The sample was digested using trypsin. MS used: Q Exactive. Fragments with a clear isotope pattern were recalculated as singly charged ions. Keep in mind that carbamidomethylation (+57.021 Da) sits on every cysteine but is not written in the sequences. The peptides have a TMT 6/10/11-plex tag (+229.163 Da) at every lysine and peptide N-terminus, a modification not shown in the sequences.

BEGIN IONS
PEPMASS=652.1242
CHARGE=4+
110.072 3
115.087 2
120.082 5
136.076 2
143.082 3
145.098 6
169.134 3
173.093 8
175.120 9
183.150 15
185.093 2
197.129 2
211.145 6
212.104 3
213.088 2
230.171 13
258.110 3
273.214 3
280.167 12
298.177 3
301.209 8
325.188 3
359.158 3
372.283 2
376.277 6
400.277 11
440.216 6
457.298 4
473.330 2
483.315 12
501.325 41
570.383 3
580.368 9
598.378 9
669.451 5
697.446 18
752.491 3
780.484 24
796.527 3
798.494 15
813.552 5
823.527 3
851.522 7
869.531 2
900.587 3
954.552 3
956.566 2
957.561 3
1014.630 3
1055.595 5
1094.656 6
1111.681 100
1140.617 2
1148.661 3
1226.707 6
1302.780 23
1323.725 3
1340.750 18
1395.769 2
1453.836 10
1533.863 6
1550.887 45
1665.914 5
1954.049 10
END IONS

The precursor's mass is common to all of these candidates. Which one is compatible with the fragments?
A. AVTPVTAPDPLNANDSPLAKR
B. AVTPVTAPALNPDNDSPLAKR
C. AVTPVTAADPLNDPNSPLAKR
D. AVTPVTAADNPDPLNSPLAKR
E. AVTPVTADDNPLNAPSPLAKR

The peptide is AVTPVTAADPLNDPNSPLAKR (C).

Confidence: 0.99
Peak identities: 115.087 = int(AA-CO), 143.082 = int(AA), 145.098 = int(TA-CO), 169.134 = int(PV-CO), 173.093 = int(TA), 175.120 = y1, 183.150 = int(PL-CO), 185.093 = int(SP), 197.129 = int(PV), 211.145 = int(PL), 212.104 = int(PN), 213.088 = int(DP), 230.171 = cleaved tag, 258.110 = int(AAD), 273.214 = a1, 280.167 = int(VTP-H2O), 298.177 = int(VTP), 301.209 = b1, 325.188 = int(PLN), 359.158 = int(TAAD), 372.283 = a2, 400.277 = b2, 440.216 = int(DPLN), 473.330 = a3, 483.315 = b3-H2O, 501.325 = b3, 570.383 = a4, 580.368 = b4-H2O, 598.378 = b4, 669.451 = a5, 697.446 = b5, 780.484 = b6-H2O, 796.527 = y5-NH3, 798.494 = b6, 813.552 = y5, 851.522 = b7-H2O, 869.531 = b7, 900.587 = y6, 1014.630 = y7, 1055.595 = b9, 1094.656 = y8-NH3, 1111.681 = y8, 1226.707 = y9, 1323.725 = y10-NH3, 1340.750 = y10, 1453.836 = y11, 1533.863 = y12-NH3, 1550.887 = y12, 1665.914 = y13